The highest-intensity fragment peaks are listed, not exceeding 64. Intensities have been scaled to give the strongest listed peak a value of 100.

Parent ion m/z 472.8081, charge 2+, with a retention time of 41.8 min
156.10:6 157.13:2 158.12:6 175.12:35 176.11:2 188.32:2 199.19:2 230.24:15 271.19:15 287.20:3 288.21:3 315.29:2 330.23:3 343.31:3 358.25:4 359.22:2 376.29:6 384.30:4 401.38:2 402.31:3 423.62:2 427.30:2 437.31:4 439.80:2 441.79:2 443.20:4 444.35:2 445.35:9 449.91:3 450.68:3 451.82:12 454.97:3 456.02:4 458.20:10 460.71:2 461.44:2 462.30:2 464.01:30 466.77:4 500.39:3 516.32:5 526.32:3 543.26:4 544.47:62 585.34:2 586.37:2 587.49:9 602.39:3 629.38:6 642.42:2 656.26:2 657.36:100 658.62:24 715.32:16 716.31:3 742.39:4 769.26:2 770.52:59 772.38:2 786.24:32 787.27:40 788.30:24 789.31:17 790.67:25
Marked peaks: y1-NH3 = 158.12 | y1 = 175.12 | y2-NH3 = 271.19 | b1 = 287.20 | b2 = 358.25 | y3-NH3 = 384.30 | y3 = 401.38 | b3 = 445.35 | parent-H2O^2+ = 464.01 | y4 = 500.39 | b4-H2O = 526.32 | b4 = 544.47 | y5 = 587.49 | b5 = 657.36 | y6 = 658.62 | b6 = 770.52
Hits:
1. [TMT6plex]-GASVILR | more likely than not
2. [TMT6plex]-GASVIIR | less likely
3. [TMT6plex]-GASVLLR | less likely
The I/L forms fit the peaks equally well.

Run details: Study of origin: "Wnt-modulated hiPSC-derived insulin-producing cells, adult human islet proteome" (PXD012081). Source organism: Homo sapiens. Sample details: run type: fraction series; material: hiPSC-derived pancreatic endocrine cells and adult pancreatic islets (mixed in TMT pool); extract: basic pH reversed-phase peptide fraction. The sample was digested using trypsin. Note that the data were acquired on Orbitrap Fusion with CID fragmentation. The fragment scans are low resolution (about ±0.5 m/z).